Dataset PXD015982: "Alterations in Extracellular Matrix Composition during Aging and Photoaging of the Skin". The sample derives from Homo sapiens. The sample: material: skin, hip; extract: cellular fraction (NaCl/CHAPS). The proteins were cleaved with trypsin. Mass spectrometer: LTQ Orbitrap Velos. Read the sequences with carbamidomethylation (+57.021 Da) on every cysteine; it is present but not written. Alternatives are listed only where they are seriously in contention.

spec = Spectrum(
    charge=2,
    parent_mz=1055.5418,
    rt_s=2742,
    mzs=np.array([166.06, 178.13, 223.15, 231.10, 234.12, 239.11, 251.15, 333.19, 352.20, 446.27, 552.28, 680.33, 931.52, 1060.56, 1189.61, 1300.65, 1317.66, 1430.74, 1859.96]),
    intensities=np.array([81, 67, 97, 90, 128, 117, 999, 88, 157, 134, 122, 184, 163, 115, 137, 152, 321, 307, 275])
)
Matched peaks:
333.19 → y3 +TGR
446.27 → y4 +L
931.52 → y9
1060.56 → y10 +E
1189.61 → y11 +E
1317.66 → y12 +Q
1430.74 → y13 +I
1859.96 → y17
251.15 → b2 +LH
352.20 → b3 +T
552.28 → b5 +EA
680.33 → b6 +Q
1300.65 → y12-NH3
223.15 → a2
231.10 → int TE
239.11 → int HT
Proposed peptide: LHTEAQIQEEGTVVELTGR
Estimated probability: 99%
Lower-ranked matches: -
PTMs: none
Molecular formula: C89H148N26O33
Precursor error: -0.6 ppm
Backbone bonds with an ion: 10 of 18
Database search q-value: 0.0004
Protein match: Alpha-2-macroglobulin (A2M, P01023)
Measured neutral mass: 2109.069 Da